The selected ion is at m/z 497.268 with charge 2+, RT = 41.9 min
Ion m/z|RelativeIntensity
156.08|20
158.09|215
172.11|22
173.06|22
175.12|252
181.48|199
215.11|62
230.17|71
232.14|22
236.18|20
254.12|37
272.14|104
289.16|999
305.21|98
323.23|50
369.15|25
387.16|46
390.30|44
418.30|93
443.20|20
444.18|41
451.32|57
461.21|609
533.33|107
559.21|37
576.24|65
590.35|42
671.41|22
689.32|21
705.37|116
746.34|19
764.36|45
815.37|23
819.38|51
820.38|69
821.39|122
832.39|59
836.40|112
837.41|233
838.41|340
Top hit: (+304.21)-LDGDGGR, very strong, 99%
Modifications: a TMTpro tag on the N-terminus
Calculated monoisotopic mass: 992.5212 Da
Matched intensity: 65%
Bonds covered: 6 of 6
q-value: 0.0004
Measured neutral mass: 992.521 Da
Fragment assignments:
289.16	y3
461.21	y5
175.12	y1
158.09	y1-17
705.37	b4
533.33	b2
272.14	y3-17
305.21	tag ion
418.30	b1
576.24	y6
215.11	y2-17
387.16	y4-17
390.30	a1
590.35	b3
444.18	y5-17
559.21	y6-17
173.06	internal DG
232.14	y2
443.20	y5-18

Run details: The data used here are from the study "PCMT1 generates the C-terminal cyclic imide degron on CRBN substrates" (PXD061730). Organisms in this study: Homo sapiens and Mus musculus. Sample details: run type: fraction series; material: hippocampus; tmt channels: wild type and Crbn knockout mice (4 each); fraction: 7. Protease used: trypsin. MS2 spectra: HCD, acquired on Orbitrap Eclipse.